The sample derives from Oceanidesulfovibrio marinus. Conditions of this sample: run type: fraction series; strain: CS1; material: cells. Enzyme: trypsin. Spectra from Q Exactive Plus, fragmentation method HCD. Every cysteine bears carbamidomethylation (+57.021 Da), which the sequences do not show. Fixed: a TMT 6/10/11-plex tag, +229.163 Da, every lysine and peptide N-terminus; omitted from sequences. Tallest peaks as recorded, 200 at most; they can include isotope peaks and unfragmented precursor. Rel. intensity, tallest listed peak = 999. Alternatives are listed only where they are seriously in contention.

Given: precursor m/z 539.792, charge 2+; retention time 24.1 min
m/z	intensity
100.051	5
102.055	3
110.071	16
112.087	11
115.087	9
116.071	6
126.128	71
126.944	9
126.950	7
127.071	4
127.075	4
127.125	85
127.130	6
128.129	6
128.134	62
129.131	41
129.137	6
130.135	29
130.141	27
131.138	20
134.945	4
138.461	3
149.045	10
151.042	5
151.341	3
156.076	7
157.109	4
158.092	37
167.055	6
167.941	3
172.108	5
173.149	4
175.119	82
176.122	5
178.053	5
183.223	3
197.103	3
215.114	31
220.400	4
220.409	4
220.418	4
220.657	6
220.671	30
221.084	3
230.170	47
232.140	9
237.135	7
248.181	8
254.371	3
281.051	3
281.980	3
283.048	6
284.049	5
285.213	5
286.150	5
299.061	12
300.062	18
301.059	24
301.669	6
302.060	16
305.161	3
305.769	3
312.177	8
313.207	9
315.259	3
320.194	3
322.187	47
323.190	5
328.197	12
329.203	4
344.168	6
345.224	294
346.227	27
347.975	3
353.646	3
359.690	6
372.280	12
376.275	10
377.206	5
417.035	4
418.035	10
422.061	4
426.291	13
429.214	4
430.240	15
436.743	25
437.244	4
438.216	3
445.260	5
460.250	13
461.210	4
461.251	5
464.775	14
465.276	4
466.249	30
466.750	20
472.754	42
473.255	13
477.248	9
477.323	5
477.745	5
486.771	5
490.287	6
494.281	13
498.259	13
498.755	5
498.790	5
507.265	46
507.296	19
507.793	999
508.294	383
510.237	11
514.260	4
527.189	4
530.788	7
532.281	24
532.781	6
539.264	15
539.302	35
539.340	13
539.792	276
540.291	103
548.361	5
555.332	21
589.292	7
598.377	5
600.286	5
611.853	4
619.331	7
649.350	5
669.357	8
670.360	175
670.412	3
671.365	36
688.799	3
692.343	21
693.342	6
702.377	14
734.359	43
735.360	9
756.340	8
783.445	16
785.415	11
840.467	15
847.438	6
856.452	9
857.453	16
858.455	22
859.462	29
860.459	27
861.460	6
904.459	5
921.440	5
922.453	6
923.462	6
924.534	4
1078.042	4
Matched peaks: y1 +R 175.12 | y2 +G 232.14 | y3 +L 345.22 | y4 +D 460.25 | y5 +E 589.29 | y6 +L 702.38 | b1 +M[Oxidation] 377.21 | b2 +L 490.29 | b3 +E 619.33 | b4 +D 734.36 | b5 +L 847.44 | b6 +G 904.46 | y1-H2O 157.11 | y1-NH3 158.09 | y2-NH3 215.11 | y3-NH3 328.20 | b2-CH4SO 426.29 | b3-CH4SO 555.33 | b4-CH4SO 670.36 | b5-CH4SO 783.45 | b6-CH4SO 840.47 | precursor-CH4SO^2+ 507.79 | precursor-H2O^2+ 530.79 | precursor^2+ 539.79 | imm. E 102.06 | imm. R-NH3 112.09 | whole tag 230.17 | tag reporter 126.13 | tag reporter 127.13 | tag reporter 127.13 | tag reporter 128.13 | tag reporter 128.13 | tag reporter 129.13 | tag reporter 129.14 | tag reporter 130.14 | tag reporter 130.14 | tag reporter 131.14 | y1 M+1 176.12 | y3-NH3 M+1 329.20 | y3 M+1 346.23 | y4 M+1 461.25 | precursor-CH4SO^2+ M+1 508.29 | precursor^2+ M+1 540.29 | b4-CH4SO M+1 671.37 | b4 M+1 735.36
Best match: M[Oxidation]LEDLGR, secure
Modifications: oxidation on M1
Formula: C42[13C]4H80N11[15N]O15S
Theoretical neutral mass: 1077.5691 Da
Explained intensity: 74%
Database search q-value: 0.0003
Source protein: 2-amino-3,7-dideoxy-D-threo-hept-6-ulosonate synthase (DQK91_05055, A0A6P1ZNY8)
Location: 123-129
Species: Oceanidesulfovibrio marinus